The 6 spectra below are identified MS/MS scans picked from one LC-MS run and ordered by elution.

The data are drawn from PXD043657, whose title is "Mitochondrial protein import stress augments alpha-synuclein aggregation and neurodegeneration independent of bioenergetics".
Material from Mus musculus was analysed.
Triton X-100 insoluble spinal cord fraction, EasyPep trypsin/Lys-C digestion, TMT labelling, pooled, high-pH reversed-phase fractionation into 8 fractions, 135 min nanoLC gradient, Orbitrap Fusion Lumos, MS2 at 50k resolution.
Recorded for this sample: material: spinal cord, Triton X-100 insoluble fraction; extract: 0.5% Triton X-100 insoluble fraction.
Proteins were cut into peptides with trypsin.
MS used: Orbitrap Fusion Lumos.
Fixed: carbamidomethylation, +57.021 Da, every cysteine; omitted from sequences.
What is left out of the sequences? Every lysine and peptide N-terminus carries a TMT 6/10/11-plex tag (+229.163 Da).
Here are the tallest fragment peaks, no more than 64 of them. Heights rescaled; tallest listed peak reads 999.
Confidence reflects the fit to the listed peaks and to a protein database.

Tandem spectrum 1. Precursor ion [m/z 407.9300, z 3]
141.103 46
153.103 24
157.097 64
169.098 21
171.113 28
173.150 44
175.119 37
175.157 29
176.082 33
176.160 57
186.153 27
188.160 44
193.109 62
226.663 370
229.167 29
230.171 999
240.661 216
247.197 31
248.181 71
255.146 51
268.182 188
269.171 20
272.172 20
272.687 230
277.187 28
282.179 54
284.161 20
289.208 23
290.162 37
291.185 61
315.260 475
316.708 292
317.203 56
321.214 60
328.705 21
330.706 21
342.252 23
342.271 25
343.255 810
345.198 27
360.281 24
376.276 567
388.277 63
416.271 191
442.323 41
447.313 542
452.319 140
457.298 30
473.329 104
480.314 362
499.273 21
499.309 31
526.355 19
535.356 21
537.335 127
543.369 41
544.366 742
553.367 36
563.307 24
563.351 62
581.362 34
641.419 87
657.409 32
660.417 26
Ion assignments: 141.10 (internal PA-28) | 169.10 (internal PA) | 230.17 (intact tag) | 240.66 (b2^2+) | 272.69 (y3^2+) | 282.18 (b3-18^2+) | 291.19 (b3^2+) | 315.26 (a1) | 321.21 (y4^2+) | 330.71 (b4-18^2+) | 343.26 (b1) | 376.28 (y1) | 447.31 (y2) | 452.32 (a2) | 480.31 (b2) | 526.36 (y3-18) | 544.37 (y3) | 553.37 (a3) | 563.35 (b3-18) | 581.36 (b3) | 641.42 (y4)
Ranked matches:
  IHTPPAK	confident
Error: +2.8 ppm; Share of listed intensity explained: 69%; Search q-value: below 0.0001; Protein: Actin-related protein 10 (Actr10, Q9QZB7); Protein positions: 343-349; Protein's organism: Mus musculus

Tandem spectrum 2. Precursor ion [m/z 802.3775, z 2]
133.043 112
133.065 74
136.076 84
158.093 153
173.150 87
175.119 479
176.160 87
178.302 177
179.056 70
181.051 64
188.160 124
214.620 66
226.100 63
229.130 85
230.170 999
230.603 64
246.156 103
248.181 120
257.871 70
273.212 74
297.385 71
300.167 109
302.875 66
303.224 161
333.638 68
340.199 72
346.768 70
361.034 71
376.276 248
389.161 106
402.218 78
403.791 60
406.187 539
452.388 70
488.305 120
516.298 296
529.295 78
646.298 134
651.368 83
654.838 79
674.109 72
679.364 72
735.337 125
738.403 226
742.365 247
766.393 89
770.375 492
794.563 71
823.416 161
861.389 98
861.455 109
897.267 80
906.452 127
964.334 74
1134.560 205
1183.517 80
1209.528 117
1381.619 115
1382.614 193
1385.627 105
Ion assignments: 133.04 (immonium C(cam)) | 136.08 (immonium Y) | 158.09 (y1-17) | 175.12 (y1) | 229.13 (y2-17) | 230.17 (intact tag) | 246.16 (y2) | 303.22 (a1) | 389.16 (y3-17) | 406.19 (y3) | 488.31 (a3) | 516.30 (b3) | 651.37 (a4) | 679.36 (b4) | 738.40 (a5) | 766.39 (b5) | 770.38 (parent-64^2+) | 823.42 (b6) | 861.39 (y8-64) | 906.45 (b7-64) | 1134.56 (b9-64) | 1209.53 (y11-64)
Ranked matches:
  TGQYSGM[Oxidation]LDCAR	confident
Error: +4.4 ppm; Share of listed intensity explained: 57%; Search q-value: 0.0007; Protein: Mitochondrial adenyl nucleotide antiporter SLC25A25 (Slc25a25, A2ASZ8); Protein positions: 313-324; Protein's organism: Mus musculus

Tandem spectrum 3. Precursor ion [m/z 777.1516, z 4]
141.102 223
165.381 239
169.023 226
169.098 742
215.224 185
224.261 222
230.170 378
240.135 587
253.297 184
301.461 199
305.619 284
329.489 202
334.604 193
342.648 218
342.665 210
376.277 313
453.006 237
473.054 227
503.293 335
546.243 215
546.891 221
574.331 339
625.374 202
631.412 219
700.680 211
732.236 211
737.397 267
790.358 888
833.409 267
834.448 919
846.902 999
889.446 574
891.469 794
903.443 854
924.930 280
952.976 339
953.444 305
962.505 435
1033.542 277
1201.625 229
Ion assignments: 141.10 (internal PA-28) | 169.10 (internal PA) | 230.17 (intact tag) | 240.14 (internal PAA) | 503.29 (y4) | 574.33 (y5) | 737.40 (y6) | 790.36 (b12^2+) | 834.45 (y7) | 846.90 (b13^2+) | 891.47 (y8) | 903.44 (b14^2+) | 952.98 (b15^2+) | 953.44 (b7) | 962.51 (y9) | 1033.54 (y10) | 1201.63 (y12)
Ranked matches:
  YAASDSEPERDELLVPAAAGPYATVQR	fairly confident
Error: +5.0 ppm; Share of listed intensity explained: 62%; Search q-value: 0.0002; Protein: Caskin-1 (Caskin1, Q6P9K8); Protein positions: 888-914; Protein's organism: Mus musculus

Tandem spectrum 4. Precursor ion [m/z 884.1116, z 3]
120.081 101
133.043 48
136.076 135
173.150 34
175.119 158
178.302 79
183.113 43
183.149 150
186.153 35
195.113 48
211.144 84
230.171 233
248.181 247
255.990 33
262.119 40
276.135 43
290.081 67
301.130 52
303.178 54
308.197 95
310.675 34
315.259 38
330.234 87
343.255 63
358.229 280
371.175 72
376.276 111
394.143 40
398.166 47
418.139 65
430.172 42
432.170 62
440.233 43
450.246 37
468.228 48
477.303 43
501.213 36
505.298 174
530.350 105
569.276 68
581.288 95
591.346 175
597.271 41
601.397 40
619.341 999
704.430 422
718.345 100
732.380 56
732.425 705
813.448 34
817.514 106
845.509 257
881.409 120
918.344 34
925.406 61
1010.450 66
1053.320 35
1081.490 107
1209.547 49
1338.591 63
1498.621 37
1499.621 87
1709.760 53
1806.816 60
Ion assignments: 120.08 (immonium F) | 133.04 (immonium C(cam)) | 136.08 (immonium Y) | 175.12 (y1) | 183.15 (internal IP-28) | 195.11 (internal PP) | 211.14 (internal IP) | 230.17 (intact tag) | 262.12 (internal FN) | 276.14 (internal FQ) | 290.08 (internal CE) | 301.13 (internal YH) | 303.18 (y2) | 308.20 (internal IPP) | 330.23 (a1) | 358.23 (b1) | 371.18 (internal PIC) | 418.14 (internal CEQ) | 430.17 (internal EYH) | 432.17 (internal YHM) | 450.25 (y3) | 468.23 (internal PPIC) | 477.30 (a2) | 501.21 (internal AEYH) | 505.30 (b2) | 581.29 (y4) | 591.35 (a3) | 597.27 (internal PPICE) | 619.34 (b3) | 704.43 (a4) | 718.35 (y5) | 732.43 (b4) | 817.51 (a5) | 845.51 (b5) | 881.41 (y6) | 1010.45 (y7) | 1081.49 (y8) | 1209.55 (y9) | 1338.59 (y10) | 1498.62 (y11)
Ranked matches:
  QFNLIPPICEQAEYHMFQR	confident
Error: +3.6 ppm; Share of listed intensity explained: 79%; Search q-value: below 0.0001; Protein: Voltage-gated potassium channel subunit beta-2 (Kcnab2, P62482); Protein positions: 204-222; Protein's organism: Mus musculus

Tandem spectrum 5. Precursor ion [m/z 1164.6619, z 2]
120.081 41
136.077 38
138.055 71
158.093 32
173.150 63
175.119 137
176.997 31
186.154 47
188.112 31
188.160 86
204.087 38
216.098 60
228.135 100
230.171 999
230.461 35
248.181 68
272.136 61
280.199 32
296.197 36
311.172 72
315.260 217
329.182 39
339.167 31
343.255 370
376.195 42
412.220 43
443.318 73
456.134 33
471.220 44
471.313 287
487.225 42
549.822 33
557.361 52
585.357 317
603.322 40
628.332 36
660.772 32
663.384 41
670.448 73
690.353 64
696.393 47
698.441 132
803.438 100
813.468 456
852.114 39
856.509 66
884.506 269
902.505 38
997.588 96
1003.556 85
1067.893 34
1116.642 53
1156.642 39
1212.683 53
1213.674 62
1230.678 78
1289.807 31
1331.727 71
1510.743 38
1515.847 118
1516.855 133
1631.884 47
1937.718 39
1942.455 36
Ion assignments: 158.09 (y1-17) | 175.12 (y1) | 216.10 (internal TN) | 228.14 (internal NL) | 230.17 (intact tag) | 272.14 (y2-17) | 311.17 (internal LTN-18) | 315.26 (a1) | 329.18 (internal LTN) | 343.26 (b1) | 376.20 (y3) | 443.32 (a2) | 471.22 (internal QNLD) | 471.31 (b2) | 487.23 (y4-17) | 549.82 (y10-18^2+) | 557.36 (a3) | 585.36 (b3) | 603.32 (y5) | 670.45 (a4) | 690.35 (y6) | 698.44 (b4) | 803.44 (y7) | 813.47 (b5) | 856.51 (a6) | 884.51 (b6) | 902.51 (y8) | 997.59 (b7) | 1003.56 (y9) | 1116.64 (y10) | 1212.68 (b9) | 1230.68 (y11) | 1331.73 (y12) | 1515.85 (y14) | 1516.86 (y14 isotope)
Ranked matches:
  LQNLDALTNLTVLSVQSNR	confident
Error: +3.5 ppm; Share of listed intensity explained: 80%; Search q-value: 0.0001; Protein: Protein phosphatase 1 regulatory subunit 7 (Ppp1r7, Q3UM45); Protein positions: 224-242; Protein's organism: Mus musculus

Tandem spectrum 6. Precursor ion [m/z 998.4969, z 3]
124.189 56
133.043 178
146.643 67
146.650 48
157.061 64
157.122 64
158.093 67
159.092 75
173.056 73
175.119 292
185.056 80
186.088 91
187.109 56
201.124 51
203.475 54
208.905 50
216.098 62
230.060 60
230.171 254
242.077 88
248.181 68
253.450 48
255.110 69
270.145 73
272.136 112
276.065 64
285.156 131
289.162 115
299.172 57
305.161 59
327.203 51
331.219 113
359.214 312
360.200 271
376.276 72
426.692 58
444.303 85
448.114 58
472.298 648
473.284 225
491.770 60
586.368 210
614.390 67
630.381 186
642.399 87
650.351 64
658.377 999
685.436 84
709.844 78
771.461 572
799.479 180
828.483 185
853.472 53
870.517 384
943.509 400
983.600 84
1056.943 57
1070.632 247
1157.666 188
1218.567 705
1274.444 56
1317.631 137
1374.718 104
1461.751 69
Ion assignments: 133.04 (immonium C(cam)) | 158.09 (y1-17) | 159.09 (immonium W) | 173.06 (internal GD) | 175.12 (y1) | 186.09 (internal AN) | 201.12 (internal VT) | 216.10 (internal TN) | 230.17 (intact tag) | 272.14 (y2-17) | 276.07 (internal DC) | 285.16 (internal ANV) | 289.16 (y2) | 299.17 (internal LAN) | 327.20 (internal NVL) | 331.22 (a1) | 359.21 (b1) | 360.20 (y3) | 444.30 (a2) | 448.11 (internal GDCD) | 472.30 (b2) | 473.28 (y4) | 586.37 (y5) | 630.38 (a3) | 650.35 (y12-18^2+) | 658.38 (b3) | 685.44 (y6) | 771.46 (b4) | 799.48 (y7) | 828.48 (b5) | 870.52 (y8) | 943.51 (b6) | 983.60 (y9) | 1070.63 (y10) | 1157.67 (y11) | 1218.57 (b8) | 1317.63 (b9) | 1374.72 (y13) | 1461.75 (y14)
Ranked matches:
  ELWLGDCDVTNSGCSSLANVLLANR	confident
Error: +3.4 ppm; Share of listed intensity explained: 84%; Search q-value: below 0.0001; Protein: Ribonuclease inhibitor (Rnh1, Q91VI7); Protein positions: 369-393; Protein's organism: Mus musculus